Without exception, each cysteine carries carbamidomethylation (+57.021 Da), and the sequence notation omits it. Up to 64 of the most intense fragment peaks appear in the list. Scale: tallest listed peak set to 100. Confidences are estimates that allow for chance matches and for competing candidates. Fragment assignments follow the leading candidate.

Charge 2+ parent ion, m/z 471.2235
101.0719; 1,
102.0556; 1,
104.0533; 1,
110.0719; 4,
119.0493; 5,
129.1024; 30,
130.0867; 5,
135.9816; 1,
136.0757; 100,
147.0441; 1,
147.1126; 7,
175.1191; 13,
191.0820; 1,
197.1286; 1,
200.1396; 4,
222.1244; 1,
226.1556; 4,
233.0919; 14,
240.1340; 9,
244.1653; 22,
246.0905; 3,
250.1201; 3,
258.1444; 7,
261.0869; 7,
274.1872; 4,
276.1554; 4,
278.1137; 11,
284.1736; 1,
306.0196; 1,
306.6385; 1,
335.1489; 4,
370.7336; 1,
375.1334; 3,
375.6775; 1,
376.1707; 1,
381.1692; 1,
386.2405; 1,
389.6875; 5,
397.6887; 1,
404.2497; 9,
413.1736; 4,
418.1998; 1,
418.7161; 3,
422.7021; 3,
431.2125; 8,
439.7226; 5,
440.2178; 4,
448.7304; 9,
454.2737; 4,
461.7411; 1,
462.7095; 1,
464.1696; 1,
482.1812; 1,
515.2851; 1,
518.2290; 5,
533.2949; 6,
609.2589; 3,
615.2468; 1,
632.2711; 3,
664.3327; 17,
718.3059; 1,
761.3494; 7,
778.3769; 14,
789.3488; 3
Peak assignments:
102.0556	Imm-E
104.0533	Imm-M
129.1024	y1-H2O
130.0867	y1-NH3
136.0757	Imm-Y
147.1126	y1
246.0905	int. NM
250.1201	a2
258.1444	y2-H2O
261.0869	b2-NH3
276.1554	y2
278.1137	b2
375.1334	int. NME
386.2405	y3-H2O
389.6875	y6(2+)
404.2497	y3
462.7095	prec-NH3(2+)
515.2851	y4-H2O
518.2290	int. MEKE
533.2949	y4
664.3327	y5
761.3494	y6-NH3
778.3769	y6
Peptide: YNMEKEK (almost certain, 99%)
Modified residues: none | Theoretical neutral mass: 940.4324 Da | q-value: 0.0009 | Protein: Coiled-coil domain-containing protein 93 (CCDC93, Q567U6) | Residues: 457-463 | Neutral mass: 940.432 Da

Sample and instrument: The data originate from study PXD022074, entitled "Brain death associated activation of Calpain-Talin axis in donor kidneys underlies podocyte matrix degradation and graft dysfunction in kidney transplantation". The sample under study is from Homo sapiens. Recorded for this sample: run type: fraction series; material: kidney cortex biopsy, pooled; fraction: gel slice 10. Digestion of the proteins employed trypsin. Mass spectrometer used: Q Exactive HF.